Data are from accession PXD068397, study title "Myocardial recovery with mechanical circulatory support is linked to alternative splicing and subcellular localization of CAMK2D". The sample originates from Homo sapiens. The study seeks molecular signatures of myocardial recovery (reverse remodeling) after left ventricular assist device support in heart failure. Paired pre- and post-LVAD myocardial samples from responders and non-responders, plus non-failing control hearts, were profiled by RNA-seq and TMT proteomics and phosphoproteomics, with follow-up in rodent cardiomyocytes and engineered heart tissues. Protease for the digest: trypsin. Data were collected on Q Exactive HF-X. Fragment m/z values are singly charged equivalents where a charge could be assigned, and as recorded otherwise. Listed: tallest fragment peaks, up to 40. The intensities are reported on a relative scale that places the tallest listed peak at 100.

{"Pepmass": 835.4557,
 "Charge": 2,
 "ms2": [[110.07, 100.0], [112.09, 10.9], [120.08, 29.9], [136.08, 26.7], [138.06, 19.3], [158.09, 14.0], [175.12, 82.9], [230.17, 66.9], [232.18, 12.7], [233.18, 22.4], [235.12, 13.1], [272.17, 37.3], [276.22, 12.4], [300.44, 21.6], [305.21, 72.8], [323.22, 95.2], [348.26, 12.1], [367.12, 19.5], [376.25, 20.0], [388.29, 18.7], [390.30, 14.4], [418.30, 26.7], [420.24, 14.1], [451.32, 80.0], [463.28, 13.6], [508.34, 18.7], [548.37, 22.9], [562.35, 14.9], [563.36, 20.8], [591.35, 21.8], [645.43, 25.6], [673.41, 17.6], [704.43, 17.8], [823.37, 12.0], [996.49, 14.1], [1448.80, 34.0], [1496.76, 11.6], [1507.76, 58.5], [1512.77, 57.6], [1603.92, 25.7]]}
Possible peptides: unknown
Neutral mass: 1668.897 Da